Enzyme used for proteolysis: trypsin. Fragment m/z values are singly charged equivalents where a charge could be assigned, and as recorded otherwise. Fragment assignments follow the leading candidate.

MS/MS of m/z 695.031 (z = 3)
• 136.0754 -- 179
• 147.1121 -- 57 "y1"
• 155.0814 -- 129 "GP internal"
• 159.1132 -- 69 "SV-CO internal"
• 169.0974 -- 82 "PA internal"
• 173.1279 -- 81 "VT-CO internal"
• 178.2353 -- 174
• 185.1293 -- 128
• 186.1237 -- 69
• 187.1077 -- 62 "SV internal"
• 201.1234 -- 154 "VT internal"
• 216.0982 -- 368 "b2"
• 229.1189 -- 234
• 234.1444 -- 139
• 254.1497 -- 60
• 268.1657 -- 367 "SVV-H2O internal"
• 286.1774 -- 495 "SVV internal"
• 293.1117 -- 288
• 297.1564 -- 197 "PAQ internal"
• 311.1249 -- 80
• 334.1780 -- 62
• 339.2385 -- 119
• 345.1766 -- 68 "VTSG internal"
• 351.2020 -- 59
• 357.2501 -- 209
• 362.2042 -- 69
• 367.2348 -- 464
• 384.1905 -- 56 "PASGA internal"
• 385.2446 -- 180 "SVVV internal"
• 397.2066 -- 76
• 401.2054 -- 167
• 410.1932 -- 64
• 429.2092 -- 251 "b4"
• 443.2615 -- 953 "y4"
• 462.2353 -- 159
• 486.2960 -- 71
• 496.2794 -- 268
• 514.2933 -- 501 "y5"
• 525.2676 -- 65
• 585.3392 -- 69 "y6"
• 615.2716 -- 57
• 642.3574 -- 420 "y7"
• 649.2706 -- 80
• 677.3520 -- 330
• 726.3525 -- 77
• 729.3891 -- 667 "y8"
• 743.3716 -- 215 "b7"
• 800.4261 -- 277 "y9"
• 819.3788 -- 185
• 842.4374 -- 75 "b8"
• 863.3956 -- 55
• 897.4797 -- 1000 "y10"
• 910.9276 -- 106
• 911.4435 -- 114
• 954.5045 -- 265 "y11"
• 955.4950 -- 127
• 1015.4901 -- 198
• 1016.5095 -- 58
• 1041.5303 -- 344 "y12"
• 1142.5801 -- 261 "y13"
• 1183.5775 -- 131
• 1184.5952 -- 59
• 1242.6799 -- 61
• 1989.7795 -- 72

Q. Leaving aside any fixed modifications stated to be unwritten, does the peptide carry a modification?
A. Nope.

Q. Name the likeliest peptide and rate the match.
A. SQNVQSVVVTSGPASGAAPAQK
Match probability: 0.99
Not ruled out: none

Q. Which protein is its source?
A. Transcription initiation factor TFIID subunit 6 (LOC113492730, A0A7E5VCY3, Trichoplusia ni), residues 552 to 573.

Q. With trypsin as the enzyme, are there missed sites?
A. No.

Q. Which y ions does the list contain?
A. y1, y4, y5, y6, y7, y8, y9, y10, y11, y12 and y13.